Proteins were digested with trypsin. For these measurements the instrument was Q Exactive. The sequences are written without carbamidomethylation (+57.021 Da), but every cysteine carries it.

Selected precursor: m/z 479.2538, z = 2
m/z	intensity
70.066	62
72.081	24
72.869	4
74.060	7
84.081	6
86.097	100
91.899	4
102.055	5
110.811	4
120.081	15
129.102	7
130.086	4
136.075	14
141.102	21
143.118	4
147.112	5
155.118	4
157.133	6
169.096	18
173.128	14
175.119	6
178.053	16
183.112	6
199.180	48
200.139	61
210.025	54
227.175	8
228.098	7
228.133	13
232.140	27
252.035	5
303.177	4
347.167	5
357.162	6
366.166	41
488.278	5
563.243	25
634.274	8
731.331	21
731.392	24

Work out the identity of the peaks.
{"y1 +R": 175.119, "y2 +G": 232.140, "y3 +D": 347.167, "y5 +TD": 563.243, "y6 +A": 634.274, "y7 +P": 731.331, "y7++": 366.166, "b2 +LI": 227.175, "y7-H2O++": 357.162, "a2": 199.180, "int(PA-CO)": 141.102, "int(PA)": 169.096, "immonium P": 70.066, "immonium T": 74.060, "immonium L/I": 86.097}

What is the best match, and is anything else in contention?
LIPATDDGR (99%)

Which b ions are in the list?
b2.